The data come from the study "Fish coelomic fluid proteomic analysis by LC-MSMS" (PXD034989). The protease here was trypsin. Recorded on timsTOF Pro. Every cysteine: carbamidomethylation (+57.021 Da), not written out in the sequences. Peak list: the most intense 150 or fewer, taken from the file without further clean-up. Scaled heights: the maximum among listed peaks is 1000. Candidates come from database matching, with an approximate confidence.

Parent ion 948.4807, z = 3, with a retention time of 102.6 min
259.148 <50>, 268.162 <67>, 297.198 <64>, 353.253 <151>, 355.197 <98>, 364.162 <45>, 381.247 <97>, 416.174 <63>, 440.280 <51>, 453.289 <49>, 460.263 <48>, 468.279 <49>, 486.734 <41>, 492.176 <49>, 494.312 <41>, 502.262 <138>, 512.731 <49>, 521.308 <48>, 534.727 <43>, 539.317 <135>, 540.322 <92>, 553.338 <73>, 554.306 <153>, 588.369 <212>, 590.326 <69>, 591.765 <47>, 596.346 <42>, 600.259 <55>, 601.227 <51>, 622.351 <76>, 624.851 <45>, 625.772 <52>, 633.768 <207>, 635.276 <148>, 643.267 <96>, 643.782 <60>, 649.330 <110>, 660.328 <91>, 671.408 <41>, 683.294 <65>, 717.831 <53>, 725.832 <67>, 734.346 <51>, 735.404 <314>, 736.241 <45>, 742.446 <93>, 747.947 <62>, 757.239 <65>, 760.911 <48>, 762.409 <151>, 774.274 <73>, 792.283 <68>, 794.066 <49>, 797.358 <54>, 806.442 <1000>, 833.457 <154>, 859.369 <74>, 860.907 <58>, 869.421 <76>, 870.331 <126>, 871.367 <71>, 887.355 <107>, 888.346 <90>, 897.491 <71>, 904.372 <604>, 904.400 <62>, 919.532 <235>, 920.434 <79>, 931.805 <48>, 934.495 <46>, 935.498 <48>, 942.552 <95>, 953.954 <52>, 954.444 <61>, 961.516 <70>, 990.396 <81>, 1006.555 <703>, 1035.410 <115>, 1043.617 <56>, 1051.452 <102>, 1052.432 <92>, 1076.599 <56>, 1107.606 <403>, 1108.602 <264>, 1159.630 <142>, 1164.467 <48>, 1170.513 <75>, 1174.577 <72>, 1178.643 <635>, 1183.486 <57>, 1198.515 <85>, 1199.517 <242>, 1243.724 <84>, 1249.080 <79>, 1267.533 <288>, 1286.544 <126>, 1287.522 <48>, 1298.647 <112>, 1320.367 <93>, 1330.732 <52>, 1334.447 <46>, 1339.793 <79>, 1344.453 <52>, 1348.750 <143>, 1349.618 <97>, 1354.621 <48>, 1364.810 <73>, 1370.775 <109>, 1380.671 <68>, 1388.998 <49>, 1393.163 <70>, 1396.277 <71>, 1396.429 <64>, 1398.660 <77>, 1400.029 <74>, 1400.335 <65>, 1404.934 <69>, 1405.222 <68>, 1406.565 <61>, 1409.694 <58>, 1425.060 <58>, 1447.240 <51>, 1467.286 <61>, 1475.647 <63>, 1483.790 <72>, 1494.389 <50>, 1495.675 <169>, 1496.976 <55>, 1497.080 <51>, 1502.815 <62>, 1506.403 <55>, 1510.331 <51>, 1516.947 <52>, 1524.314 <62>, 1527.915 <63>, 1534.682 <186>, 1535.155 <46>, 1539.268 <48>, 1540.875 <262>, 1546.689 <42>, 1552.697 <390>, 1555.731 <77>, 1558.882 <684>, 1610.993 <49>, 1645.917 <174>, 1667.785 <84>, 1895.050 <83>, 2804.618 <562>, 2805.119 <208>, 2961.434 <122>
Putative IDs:
  ANTENM[Oxidation]NIFFSPLGIATSLAM[Oxidation]LSLGAK | 99%
Formula: C125H203N31O40S2
Share of listed intensity explained: 47%
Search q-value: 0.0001
Observed mass: 2842.420 Da
Assigned peaks:
y8: 806.442
y10: 1006.555
y16: 1558.882
y12: 1178.643
b8: 904.372
y11: 1107.606
b14: 1552.697
y7: 735.404
b11-H2O: 1267.533
y11 isotope: 1108.602
y16-H2O: 1540.875
y9: 919.532
y6: 588.369
b14-H2O: 1534.682
y17: 1645.917
b13: 1495.675
y11^2: 554.306
y14: 1348.750
b8-NH3: 887.355
b9: 1051.452
internal-SPLG: 355.197
internal-PLGI: 381.247
y10-CH4SO: 942.552
y8-CH4SO: 742.446
b10: 1198.515
a10: 1170.513
b7-NH3: 774.274
y19-H2O^2: 961.516
internal-PLG: 268.162
b4: 416.174
y14-H2O: 1330.732
internal-TENM[Oxidation]: 492.176
y9^2: 460.263
y7-CH4SO: 671.408